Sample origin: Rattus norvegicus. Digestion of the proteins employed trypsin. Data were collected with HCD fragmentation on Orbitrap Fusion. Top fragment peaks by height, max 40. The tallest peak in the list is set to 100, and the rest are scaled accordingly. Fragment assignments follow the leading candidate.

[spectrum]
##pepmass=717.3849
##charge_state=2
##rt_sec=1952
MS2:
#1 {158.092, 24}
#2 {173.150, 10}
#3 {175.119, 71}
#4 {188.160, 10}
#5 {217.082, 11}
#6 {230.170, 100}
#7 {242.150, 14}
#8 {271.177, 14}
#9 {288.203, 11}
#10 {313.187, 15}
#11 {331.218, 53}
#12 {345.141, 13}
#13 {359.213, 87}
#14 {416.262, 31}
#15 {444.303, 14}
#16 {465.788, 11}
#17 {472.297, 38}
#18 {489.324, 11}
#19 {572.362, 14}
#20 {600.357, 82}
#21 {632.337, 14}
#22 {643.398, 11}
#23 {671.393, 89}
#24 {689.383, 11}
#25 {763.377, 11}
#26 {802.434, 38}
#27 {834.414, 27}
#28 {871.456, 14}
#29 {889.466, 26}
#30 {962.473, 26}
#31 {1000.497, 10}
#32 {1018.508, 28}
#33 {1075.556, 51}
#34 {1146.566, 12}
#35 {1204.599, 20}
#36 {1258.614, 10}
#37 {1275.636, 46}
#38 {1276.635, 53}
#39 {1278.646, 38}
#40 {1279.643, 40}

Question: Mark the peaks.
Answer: y1+ +R 175.119, y2+ +L 288.203, y3+ +Q 416.262, y5+ +SE 632.337, y6+ +M 763.377, y7+ +A 834.414, y8+ +Q 962.473, y9+ +L 1075.556, b1+ +(tmt)-E 359.213, b2+ +L 472.297, b3+ +Q 600.357, b4+ +A 671.393, b5+ +M 802.434, b6+ +S 889.466, b7+ +E 1018.508, b8+ +Q 1146.566, y1-NH3+ 158.092, y2-NH3+ 271.177, b6-H2O+ 871.456, b7-H2O+ 1000.497, a1+ 331.218, a2+ 444.303, a3+ 572.362, a4+ 643.398, int. SE 217.082, int. LQ 242.150, int. LQA 313.187, int. SEQ 345.141, tag ion 230.170

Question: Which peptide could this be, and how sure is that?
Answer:
1. (tmt)-ELQAMSEQLR: high, 99%